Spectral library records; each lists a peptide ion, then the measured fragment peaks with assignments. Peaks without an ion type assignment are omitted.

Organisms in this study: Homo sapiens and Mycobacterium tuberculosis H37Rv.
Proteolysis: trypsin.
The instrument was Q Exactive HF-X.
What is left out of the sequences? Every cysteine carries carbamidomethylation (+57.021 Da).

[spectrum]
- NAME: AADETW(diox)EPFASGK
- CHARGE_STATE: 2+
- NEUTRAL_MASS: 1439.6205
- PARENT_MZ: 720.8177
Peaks
(102.055) 157 (imm. E); (115.087) 288 (a2)
(120.081) 684 (imm. F); (129.102) 1000 (y1-H2O)
(130.086) 401 (y1-NH3); (143.081) 239 (b2)
(147.112) 597 (y1); (159.091) 111 (imm. W)
(186.123) 62 (y2-H2O); (204.134) 172 (y2)
(258.108) 235 (b3); (291.165) 259 (y3)
(316.164) 90 (int(PFA)); (362.202) 213 (y4)
(606.323) 564 (y6); (717.348) 92 (y7-H2O)
(735.367) 93 (y7); (953.435) 104 (y8)
(1054.481) 216 (y9); (1298.548) 92 (y11)
Reliability: 90%